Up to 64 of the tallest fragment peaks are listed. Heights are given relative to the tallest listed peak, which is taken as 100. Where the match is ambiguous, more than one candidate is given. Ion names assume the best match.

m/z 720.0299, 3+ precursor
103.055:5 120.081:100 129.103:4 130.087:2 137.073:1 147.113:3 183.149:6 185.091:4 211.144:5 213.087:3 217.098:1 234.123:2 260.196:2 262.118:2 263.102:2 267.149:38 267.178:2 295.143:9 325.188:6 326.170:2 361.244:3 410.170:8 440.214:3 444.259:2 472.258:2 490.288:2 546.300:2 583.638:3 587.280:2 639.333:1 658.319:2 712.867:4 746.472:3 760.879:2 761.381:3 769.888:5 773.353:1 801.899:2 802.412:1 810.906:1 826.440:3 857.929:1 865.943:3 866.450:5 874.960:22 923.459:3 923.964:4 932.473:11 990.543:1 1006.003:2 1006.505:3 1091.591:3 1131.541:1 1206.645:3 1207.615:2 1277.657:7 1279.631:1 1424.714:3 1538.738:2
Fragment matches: 147.113 = y1 +K, 260.196 = y2 +L, 361.244 = y3 +T, 490.288 = y4 +E, 746.472 = y6 +KK, 990.543 = y8 +ED, 1091.591 = y9 +T, 546.300 = y9(2+), 1277.657 = y11 +AD, 639.333 = y11(2+), 1424.714 = y12 +F, 712.867 = y12(2+), 769.888 = y13(2+) +N, 826.440 = y14(2+) +L, 874.960 = y15(2+) +P, 583.638 = y15(3+), 932.473 = y16(2+) +D, 1006.003 = y17(2+) +F, 295.143 = b2 +FF, 410.170 = b3 +D, 129.103 = y1-H2O, 130.087 = y1-NH3, 760.879 = y13-H2O(2+), 761.381 = y13-NH3(2+), 865.943 = y15-H2O(2+), 866.450 = y15-NH3(2+), 923.459 = y16-H2O(2+), 923.964 = y16-NH3(2+), 267.149 = a2, 183.149 = internal PL-CO, 185.091 = internal DP-CO, 211.144 = internal PL, 213.087 = internal DP, 234.123 = internal NF-CO, 262.118 = internal NF, 263.102 = internal FD, 325.188 = internal PLN, 326.170 = internal DPL, 440.214 = internal DPLN, 472.258 = internal PLNF, 658.319 = internal PLNFAD, 120.081 = imm(F), 1006.505 = y17(2+) isotope
Assignment: FFDPLNFADTEDKKETLK
Match probability: 0.99
Not ruled out: none found
Modified residues: none
Theoretical neutral mass: 2157.0630 Da
Precursor error: +2.3 ppm
Source protein: Chlorophyll a-b binding protein, chloroplastic (LOC112289669, A9T2F8)
Position in protein: 229-246
Observed mass: 2157.068 Da

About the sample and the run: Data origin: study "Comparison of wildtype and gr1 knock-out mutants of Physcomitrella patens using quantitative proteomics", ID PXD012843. Species: Physcomitrium patens. Sample conditions: material: protonema; treatment: high light; time: 1 h; mixed genotypes: wild type background (plastid roGFP2 sensor line) and gr1 knockout. The protease used was trypsin. The peptide ions were fragmented by HCD; the mass spectrometer was Q Exactive.